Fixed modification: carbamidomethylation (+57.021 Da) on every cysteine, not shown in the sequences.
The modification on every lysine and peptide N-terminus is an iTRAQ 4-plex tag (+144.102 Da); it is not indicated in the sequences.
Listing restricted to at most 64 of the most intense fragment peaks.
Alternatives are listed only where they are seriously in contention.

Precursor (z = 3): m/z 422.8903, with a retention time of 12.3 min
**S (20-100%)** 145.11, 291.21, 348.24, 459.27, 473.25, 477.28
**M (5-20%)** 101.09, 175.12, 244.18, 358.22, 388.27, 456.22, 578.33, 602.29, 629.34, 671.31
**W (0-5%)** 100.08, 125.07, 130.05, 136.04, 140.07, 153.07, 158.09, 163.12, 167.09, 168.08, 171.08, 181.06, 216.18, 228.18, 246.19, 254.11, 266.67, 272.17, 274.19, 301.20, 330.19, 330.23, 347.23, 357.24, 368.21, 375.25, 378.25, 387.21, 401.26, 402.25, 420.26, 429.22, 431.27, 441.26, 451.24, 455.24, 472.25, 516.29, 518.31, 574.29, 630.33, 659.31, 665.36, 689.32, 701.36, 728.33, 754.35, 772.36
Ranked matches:
1) VNDESTEGK | 0.90
Precursor error: +11.6 ppm
Share of listed intensity explained: 78%
Bond coverage: 8 of 8
Observed mass: 1265.649 Da
Stretches of unproven order: none
Marked peaks:
* 291.21 = y(1)
* 348.24 = y(2)
* 477.28 = y(3)
* 578.33 = y(4)
* 665.36 = y(5)
* 244.18 = b(1)
* 358.22 = b(2)
* 473.25 = b(3)
* 602.29 = b(4)
* 689.32 = b(5)
* 274.19 = y(1)-NH3
* 459.27 = y(3)-H2O
* 455.24 = b(3)-H2O
* 456.22 = b(3)-NH3
* 671.31 = b(5)-H2O
* 772.36 = b(6)-H2O
* 216.18 = a(1)
* 330.23 = a(2)
* 574.29 = a(4)
* 145.11 = tag ion

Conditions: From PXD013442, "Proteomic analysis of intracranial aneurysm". This sample is of Homo sapiens origin. Sample conditions: material: brain vessel tissue; groups in itraq mix: control and three intracranial aneurysm subgroups (pooled). Proteins were proteolysed with trypsin. Acquired on LTQ Orbitrap with HCD.